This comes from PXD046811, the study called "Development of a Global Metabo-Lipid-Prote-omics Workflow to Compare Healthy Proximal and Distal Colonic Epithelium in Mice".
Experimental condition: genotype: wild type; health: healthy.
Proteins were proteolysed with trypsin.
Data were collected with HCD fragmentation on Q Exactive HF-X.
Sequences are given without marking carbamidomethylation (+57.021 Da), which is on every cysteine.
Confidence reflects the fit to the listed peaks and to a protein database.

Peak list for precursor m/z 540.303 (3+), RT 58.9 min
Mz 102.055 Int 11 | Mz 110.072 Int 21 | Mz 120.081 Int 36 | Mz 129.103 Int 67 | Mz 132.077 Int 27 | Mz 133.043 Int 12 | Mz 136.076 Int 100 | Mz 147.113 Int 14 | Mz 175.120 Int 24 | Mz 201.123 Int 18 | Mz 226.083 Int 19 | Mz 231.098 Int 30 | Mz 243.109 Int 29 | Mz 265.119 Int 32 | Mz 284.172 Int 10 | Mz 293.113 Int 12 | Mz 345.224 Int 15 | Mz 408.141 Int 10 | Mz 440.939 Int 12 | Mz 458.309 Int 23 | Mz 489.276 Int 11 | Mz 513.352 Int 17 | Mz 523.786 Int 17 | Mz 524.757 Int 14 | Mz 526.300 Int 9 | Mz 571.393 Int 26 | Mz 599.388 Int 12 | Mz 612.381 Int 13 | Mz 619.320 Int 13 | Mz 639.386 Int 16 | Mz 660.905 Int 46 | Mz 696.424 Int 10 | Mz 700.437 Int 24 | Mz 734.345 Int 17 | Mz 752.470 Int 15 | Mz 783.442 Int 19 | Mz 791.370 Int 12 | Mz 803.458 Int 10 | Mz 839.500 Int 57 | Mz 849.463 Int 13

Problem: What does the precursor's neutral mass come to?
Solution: Neutral mass: 1617.887 Da; formula: (m/z − 1.00728) × 3.

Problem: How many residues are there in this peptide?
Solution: 14 residues.

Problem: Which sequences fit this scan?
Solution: FTRVDN(+0.98)GKELIAVR [0.99]

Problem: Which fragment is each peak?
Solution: 102.055 (immonium E) | 120.081 (immonium F) | 175.120 (y_1) | 345.224 (y_3) | 458.309 (y_4) | 524.757 (b_9^2+) | 571.393 (y_5) | 619.320 (b_5) | 700.437 (y_6) | 734.345 (b_6) | 791.370 (b_7)

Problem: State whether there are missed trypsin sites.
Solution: 2 altogether: after R3 and K8.